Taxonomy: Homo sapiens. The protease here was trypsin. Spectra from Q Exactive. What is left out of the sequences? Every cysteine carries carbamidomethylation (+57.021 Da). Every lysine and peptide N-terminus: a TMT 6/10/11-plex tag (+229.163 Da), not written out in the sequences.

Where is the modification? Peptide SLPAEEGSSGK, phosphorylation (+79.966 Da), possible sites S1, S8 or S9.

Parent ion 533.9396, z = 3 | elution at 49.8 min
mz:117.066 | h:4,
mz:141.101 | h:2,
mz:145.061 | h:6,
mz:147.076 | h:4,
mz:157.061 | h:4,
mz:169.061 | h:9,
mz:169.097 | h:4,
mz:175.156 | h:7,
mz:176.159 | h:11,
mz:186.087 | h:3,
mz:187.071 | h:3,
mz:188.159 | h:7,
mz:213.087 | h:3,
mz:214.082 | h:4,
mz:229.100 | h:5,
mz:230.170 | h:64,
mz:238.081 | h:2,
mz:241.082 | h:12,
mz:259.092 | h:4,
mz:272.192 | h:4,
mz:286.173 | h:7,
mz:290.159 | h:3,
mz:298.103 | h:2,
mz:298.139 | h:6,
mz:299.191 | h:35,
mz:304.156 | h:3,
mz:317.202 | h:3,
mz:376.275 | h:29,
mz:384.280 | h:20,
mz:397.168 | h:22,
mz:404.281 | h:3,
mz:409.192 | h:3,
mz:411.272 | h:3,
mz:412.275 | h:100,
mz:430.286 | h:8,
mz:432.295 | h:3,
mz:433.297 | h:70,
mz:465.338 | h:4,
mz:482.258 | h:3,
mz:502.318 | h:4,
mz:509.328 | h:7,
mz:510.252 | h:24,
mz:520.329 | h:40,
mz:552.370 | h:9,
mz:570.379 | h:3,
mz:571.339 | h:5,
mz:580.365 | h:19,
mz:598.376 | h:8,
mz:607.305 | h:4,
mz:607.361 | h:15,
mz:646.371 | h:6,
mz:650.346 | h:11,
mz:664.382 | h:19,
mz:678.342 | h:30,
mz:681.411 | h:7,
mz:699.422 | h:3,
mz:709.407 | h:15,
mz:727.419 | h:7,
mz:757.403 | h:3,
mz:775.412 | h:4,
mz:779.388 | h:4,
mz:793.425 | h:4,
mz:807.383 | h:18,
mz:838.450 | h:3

Position of the modification: S1. Written out: S(ph)LPAEEGSSGK. Compatible with b1+ at 397.168, b2+ at 510.252 and b4+ at 678.342: S1. Not compatible: S8. Ion(s) b2+ at 510.252, y3+ at 520.329 and b4+ at 678.342: match for S1, no match for S9.

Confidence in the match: 99%
Explained peaks:
int(GS-CO): 117.066
int(PA-CO): 141.101
int(GS): 145.061
int(EG-H2O): 169.061
int(PA): 169.097
int(EG): 187.071
whole tag: 230.170
int(EE-H2O): 241.082
int(EE): 259.092
int(PAE): 298.139
y1+: 376.275
b1+: 397.168
b2-H3PO4+: 412.275
y2+: 433.297
a2+: 482.258
y3-H2O+: 502.318
b3-H3PO4+: 509.328
b2+: 510.252
y3+: 520.329
b4-H3PO4+: 580.365
b3+: 607.305
y4+: 607.361
y5-H2O+: 646.371
a4+: 650.346
y5+: 664.382
b4+: 678.342
b5-H3PO4+: 709.407
y6-H2O+: 775.412
a5+: 779.388
y6+: 793.425
b5+: 807.383
b6-H3PO4+: 838.450